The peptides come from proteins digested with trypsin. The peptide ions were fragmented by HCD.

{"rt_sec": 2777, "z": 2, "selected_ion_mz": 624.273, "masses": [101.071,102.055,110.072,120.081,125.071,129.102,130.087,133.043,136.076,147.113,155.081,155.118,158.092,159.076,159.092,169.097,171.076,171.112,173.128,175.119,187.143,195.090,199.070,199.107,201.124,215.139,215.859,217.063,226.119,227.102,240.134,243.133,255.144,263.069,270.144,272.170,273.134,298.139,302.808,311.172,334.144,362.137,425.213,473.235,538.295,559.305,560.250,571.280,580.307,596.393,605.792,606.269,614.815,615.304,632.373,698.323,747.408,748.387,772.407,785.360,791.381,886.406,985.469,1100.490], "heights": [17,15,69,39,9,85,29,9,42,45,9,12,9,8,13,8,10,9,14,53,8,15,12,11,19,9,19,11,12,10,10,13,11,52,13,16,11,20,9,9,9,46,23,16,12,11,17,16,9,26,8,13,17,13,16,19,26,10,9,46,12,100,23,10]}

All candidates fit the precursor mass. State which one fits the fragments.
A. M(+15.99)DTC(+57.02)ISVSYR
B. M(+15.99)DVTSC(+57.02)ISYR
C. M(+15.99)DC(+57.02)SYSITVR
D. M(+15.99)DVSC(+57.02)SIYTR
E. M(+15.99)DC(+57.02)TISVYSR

The answer is M(+15.99)DVTSC(+57.02)ISYR, option B.

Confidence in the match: firm
Assigned peaks:
- 886.406: y7+
- 175.119: y1+
- 263.069: b2+
- 362.137: b3+
- 785.360: y6+
- 136.076: immonium Y
- 425.213: y3+
- 985.469: y8+
- 298.139: b3-CH4SO+
- 698.323: y5+
- 538.295: y4+
- 199.070: b2-CH4SO+
- 1100.490: y9+
- 334.144: a3+
- 133.043: immonium C(cam)
- 158.092: y1-NH3+